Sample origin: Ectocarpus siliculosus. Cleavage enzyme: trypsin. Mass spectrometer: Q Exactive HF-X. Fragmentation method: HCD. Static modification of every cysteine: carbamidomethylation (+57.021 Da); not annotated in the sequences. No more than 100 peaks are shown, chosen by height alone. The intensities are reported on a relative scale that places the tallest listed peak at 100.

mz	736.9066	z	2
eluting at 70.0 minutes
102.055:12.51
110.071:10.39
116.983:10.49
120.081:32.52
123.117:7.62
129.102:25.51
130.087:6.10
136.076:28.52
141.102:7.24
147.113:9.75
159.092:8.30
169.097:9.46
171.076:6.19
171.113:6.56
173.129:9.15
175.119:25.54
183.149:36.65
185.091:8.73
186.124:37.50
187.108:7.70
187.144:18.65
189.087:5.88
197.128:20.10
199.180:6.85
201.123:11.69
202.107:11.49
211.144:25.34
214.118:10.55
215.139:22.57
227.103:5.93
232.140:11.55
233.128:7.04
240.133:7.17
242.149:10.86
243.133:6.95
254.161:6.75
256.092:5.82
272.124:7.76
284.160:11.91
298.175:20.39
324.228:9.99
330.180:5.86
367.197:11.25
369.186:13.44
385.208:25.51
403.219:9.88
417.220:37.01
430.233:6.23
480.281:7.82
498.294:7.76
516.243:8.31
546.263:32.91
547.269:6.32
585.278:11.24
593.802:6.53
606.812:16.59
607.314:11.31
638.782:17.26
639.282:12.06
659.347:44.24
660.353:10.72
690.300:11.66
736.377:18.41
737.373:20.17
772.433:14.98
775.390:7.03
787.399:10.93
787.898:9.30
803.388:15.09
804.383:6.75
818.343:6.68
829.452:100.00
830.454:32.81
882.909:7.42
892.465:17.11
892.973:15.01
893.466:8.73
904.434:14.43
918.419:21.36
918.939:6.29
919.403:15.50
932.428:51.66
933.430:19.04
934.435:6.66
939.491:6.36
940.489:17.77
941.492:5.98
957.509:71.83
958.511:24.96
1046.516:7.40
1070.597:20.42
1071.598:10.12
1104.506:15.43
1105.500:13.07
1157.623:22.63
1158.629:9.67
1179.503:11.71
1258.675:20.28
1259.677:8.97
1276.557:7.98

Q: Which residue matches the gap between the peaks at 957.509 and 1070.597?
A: Gap 113.088: leucine or isoleucine (L/I), residue mass 113.084.

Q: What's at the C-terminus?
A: Arginine (R)

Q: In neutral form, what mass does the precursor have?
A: 1471.799 Da, the result of (m/z minus 1.00728) times 2.

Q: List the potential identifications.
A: LTTSLQGLLEGQGR
Confidence in the match: 0.99
Also possible: nothing close

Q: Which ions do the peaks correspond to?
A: immonium E at 102.06, y1 at 175.12, a2 at 187.14, b2-18 at 197.13, b2 at 215.14, y2 at 232.14, b3-18 at 298.18, b4-18 at 385.21, b4 at 403.22, y4 at 417.22, int TSLQ at 430.23, b5-18 at 498.29, y5 at 546.26, y5 iso1 at 547.27, y6 at 659.35, y6 iso1 at 660.35, y7 at 772.43, y8 at 829.45, y8 iso1 at 830.45, y9-17 at 940.49, y9-17 iso1 at 941.49, y9 at 957.51, y9 iso1 at 958.51, y10 at 1070.60, y10 iso1 at 1071.60, y11 at 1157.62, y11 iso1 at 1158.63, y12 at 1258.68, y12 iso1 at 1259.68

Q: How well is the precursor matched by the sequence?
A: Taking 736.9070 as the calculated m/z, the error equals -0.5 ppm.

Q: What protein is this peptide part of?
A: C2 domain-containing protein (Esi_0008_0201, D7G742), residues 229 to 242.

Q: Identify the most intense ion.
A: Peak m/z 829.452 -> y8: the last 8 residues (GLLEGQGR), charge 1+.

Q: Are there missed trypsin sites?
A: None were missed.